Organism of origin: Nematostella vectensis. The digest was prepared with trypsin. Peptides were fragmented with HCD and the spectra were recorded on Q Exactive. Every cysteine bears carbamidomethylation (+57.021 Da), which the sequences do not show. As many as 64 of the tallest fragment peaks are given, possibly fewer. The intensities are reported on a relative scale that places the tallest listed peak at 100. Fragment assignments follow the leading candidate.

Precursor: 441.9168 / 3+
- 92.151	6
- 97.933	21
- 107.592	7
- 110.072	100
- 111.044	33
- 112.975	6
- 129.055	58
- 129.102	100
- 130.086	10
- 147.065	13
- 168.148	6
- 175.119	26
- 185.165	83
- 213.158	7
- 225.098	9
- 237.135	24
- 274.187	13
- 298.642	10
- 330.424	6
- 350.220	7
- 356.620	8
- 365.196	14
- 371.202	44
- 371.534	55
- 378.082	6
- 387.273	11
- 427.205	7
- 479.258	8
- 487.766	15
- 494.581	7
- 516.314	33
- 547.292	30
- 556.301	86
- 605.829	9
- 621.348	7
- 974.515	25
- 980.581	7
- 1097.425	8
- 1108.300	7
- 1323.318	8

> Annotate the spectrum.
175.119 [y1 +R], 274.187 [y2 +V], 387.273 [y3 +L], 516.314 [y4 +E], 974.515 [y8], 487.766 [y8^2], 556.301 [y9^2 +H], 371.202 [y9^3], 605.829 [y10^2 +V], 213.158 [b2 +IV], 350.220 [b3 +H], 479.258 [y8-NH3^2], 547.292 [y9-H2O^2], 185.165 [a2], 225.098 [HS internal], 237.135 [VH internal], 110.072 [imm(H)], 371.534 [y9^3 iso1]

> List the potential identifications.
IVHSNKEELVR
Posterior probability: 99%